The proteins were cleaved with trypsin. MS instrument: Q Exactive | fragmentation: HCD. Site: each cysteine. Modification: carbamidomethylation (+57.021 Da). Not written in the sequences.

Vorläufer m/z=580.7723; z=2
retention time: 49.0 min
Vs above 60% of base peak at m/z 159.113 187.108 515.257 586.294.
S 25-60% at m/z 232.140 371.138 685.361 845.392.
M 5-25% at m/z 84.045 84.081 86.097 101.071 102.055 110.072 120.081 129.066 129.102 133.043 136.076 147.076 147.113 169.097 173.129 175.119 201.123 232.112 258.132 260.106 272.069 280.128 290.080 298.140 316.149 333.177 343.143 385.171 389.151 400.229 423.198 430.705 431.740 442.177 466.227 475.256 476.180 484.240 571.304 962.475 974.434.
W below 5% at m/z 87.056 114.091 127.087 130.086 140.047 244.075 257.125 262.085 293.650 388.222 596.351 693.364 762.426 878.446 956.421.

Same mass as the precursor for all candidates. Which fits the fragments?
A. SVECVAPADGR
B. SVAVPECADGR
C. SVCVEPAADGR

Chosen: A (SVECVAPADGR).

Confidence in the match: confident, 99%
Identified fragments:
175.12  y1+
232.14  y2+
515.26  y5+
258.13  y5++
586.29  y6+
293.65  y6++
685.36  y7+
845.39  y8+
423.20  y8++
974.43  y9+
187.11  b2+
316.15  b3+
476.18  b4+
956.42  y9-H2O+
169.10  b2-H2O+
298.14  b3-H2O+
159.11  a2+
232.11  int(CV-CO)
260.11  int(CV)
262.09  int(EC-CO)
272.07  int(EC-H2O)
290.08  int(EC)
371.14  int(VEC-H2O)
389.15  int(VEC)
84.05  imm. E-H2O
102.06  imm. E
133.04  imm. C(cam)